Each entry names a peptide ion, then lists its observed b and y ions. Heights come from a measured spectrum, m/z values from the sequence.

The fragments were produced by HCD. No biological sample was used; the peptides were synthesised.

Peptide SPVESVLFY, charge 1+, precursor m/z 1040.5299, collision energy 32
185.092 | 24 "b2"
284.160 | 43 "b3"
413.203 | 100 "b4"
500.235 | 62 "b5"
599.304 | 42 "b6"
712.388 | 18 "b7"

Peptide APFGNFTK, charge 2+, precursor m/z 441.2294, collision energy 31
147.113 | 12 "y1"
169.097 | 22 "b2"
248.160 | 15 "y2"
316.166 | 1 "b3"
357.184 | 1 "y6++"
395.229 | 9 "y3"
405.711 | 100 "y7++"
509.272 | 5 "y4"
566.293 | 62 "y5"
713.362 | 96 "y6"
810.414 | 11 "y7"

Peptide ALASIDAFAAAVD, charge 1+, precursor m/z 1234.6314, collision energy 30
185.128 | 56 "b2"
256.166 | 49 "b3"
343.198 | 84 "b4"
571.309 | 100 "b6"
642.346 | 56 "b7"
789.414 | 61 "b8"
860.451 | 84 "b9"
931.488 | 86 "b10"

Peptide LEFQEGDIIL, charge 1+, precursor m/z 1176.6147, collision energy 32
243.134 | 99 "b2"
245.186 | 5 "y2"
390.202 | 36 "b3"
518.261 | 50 "b4"
647.304 | 46 "b5"
704.325 | 12 "b6"
787.420 | 3 "y7"
819.352 | 100 "b7"
932.436 | 32 "b8"
1045.520 | 4 "b9"

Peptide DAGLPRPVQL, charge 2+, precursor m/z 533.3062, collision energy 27
132.102 | 5 "y1"
187.071 | 15 "b2"
244.093 | 81 "b3"
260.160 | 3 "y2"
355.221 | 7 "y6++"
357.177 | 25 "b4"
456.282 | 2 "y4"
467.759 | 3 "b9++"
610.331 | 2 "b6"
612.383 | 1 "y5"
709.436 | 100 "y6"
806.452 | 5 "b8"
822.520 | 1 "y7"
879.541 | 8 "y8"
934.510 | 4 "b9"

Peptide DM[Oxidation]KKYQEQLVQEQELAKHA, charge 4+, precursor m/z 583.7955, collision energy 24
426.246 | 33 "y4"
539.330 | 67 "y5"
576.804 | 67 "y10++"
590.787 | 67 "b9++"
633.346 | 33 "y11++"
640.321 | 100 "b10++"
668.373 | 67 "y6"
690.704 | 33 "y17+++"
704.350 | 67 "b11++"
768.872 | 67 "b12++"

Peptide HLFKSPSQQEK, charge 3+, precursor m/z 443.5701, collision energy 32
147.113 | 23 "y1"
251.150 | 100 "b2"
263.660 | 3 "b4++"
307.176 | 39 "b5++"
355.703 | 5 "b6++"
358.682 | 70 "y6++"
398.219 | 31 "b3"
399.219 | 10 "b7++"
402.198 | 6 "y7++"
404.214 | 11 "y3"
463.248 | 5 "b8++"
466.246 | 8 "y8++"
526.314 | 14 "b4"
527.277 | 4 "b9++"
532.273 | 14 "y4"
539.780 | 12 "y9++"
591.799 | 3 "b10++"
596.322 | 9 "y10++"
613.346 | 8 "b5"
619.305 | 66 "y5"
716.357 | 77 "y6"
803.389 | 35 "y7"
925.489 | 1 "b8"
931.484 | 8 "y8"

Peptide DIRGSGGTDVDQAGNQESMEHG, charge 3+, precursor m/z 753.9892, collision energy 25
213.098 | 18 "y2"
342.141 | 11 "y3"
385.219 | 11 "b3"
409.161 | 8 "y7++"
430.199 | 43 "b9++"
466.182 | 9 "y8++"
473.181 | 16 "y4"
479.733 | 27 "b10++"
530.212 | 13 "y10++"
537.247 | 40 "b11++"
560.213 | 46 "y5"
586.294 | 6 "b6"
594.241 | 12 "y11++"
601.276 | 49 "b12++"
636.794 | 49 "b13++"
643.316 | 7 "b7"
665.305 | 12 "b14++"
689.256 | 29 "y6"
744.363 | 36 "b8"
786.356 | 23 "b16++"
817.315 | 15 "y7"
850.877 | 7 "b17++"
859.390 | 80 "b9"
931.357 | 20 "y8"
958.459 | 55 "b10"
988.379 | 100 "y9"
1059.416 | 39 "y10"
1073.486 | 34 "b11"
1201.544 | 16 "b12"
1302.501 | 9 "y12"

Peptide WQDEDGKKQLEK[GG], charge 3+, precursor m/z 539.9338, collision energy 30
261.156 | 45 "y1"
315.145 | 18 "b2"
390.198 | 10 "y2"
430.172 | 3 "b3"
444.269 | 24 "y6++"
472.780 | 31 "y7++"
494.230 | 2 "b8++"
503.282 | 6 "y3"
530.293 | 10 "y8++"
594.815 | 14 "y9++"
614.801 | 8 "b10++"
631.341 | 2 "y4"
652.328 | 100 "y10++"
674.242 | 5 "b5"
679.323 | 88 "b11++"
716.357 | 50 "y11++"
759.436 | 8 "y5"
944.552 | 4 "y7"
1059.579 | 2 "y8"

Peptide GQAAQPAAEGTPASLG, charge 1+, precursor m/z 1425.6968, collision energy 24
328.162 | 1 "b4"
444.245 | 7 "y5"
456.220 | 6 "b5"
545.293 | 2 "y6"
553.273 | 2 "b6"
602.314 | 1 "y7"
624.310 | 5 "b7"
695.347 | 18 "b8"
731.357 | 6 "y8"
802.394 | 12 "y9"
824.390 | 32 "b9"
881.411 | 9 "b10"
970.484 | 100 "y11"
982.459 | 91 "b11"
1079.512 | 2 "b12"
1098.543 | 12 "y12"
1150.549 | 13 "b13"
1169.580 | 5 "y13"
1237.581 | 12 "b14"
1240.617 | 5 "y14"
1350.665 | 26 "b15"

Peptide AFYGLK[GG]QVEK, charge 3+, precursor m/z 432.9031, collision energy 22
147.113 | 6 "y1"
219.113 | 13 "b2"
276.155 | 3 "y2"
373.214 | 3 "y5++"
375.224 | 4 "y3"
429.756 | 5 "y6++"
458.267 | 16 "y7++"
503.282 | 8 "y4"
511.277 | 6 "b8++"
539.798 | 100 "y8++"
613.332 | 14 "y9++"
745.420 | 5 "y5"
858.504 | 2 "y6"
915.526 | 5 "y7"

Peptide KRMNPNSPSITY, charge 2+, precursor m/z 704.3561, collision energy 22
182.081 | 9 "y1"
283.129 | 33 "y2"
506.753 | 12 "b9++"
530.287 | 11 "b4"
563.295 | 78 "b10++"
580.298 | 20 "y5"
613.819 | 100 "b11++"
667.330 | 4 "y6"
741.382 | 6 "b6"
828.414 | 23 "b7"
878.425 | 10 "y8"
1012.499 | 8 "b9"
1125.583 | 35 "b10"

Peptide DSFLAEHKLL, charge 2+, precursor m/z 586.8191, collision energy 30
132.102 | 10 "y1"
203.066 | 30 "b2"
245.186 | 32 "y2"
350.135 | 71 "b3"
355.713 | 8 "y6++"
373.281 | 30 "y3"
412.255 | 18 "y7++"
463.219 | 22 "b4"
464.730 | 5 "b8++"
485.790 | 47 "y8++"
510.340 | 35 "y4"
521.272 | 52 "b9++"
529.306 | 28 "y9++"
534.256 | 11 "b5"
639.382 | 25 "y5"
663.298 | 6 "b6"
710.420 | 100 "y6"
800.357 | 14 "b7"
823.504 | 66 "y7"
928.452 | 43 "b8"
970.572 | 14 "y8"

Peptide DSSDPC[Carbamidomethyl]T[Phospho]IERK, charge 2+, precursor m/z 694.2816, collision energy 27
147.113 | 4 "y1"
203.066 | 14 "b2"
290.098 | 2 "b3"
303.214 | 9 "y2"
405.125 | 18 "b4"
432.257 | 10 "y3"
492.223 | 100 "y7++"
502.178 | 2 "b5"
545.341 | 9 "y4"
549.736 | 11 "y8++"
593.252 | 19 "y9++"
636.768 | 34 "y10++"
662.209 | 2 "b6"
726.355 | 3 "y5"
956.307 | 1 "b8"
983.438 | 35 "y7"
1085.349 | 1 "b9"
1098.465 | 3 "y8"
1185.497 | 3 "y9"
1241.450 | 4 "b10"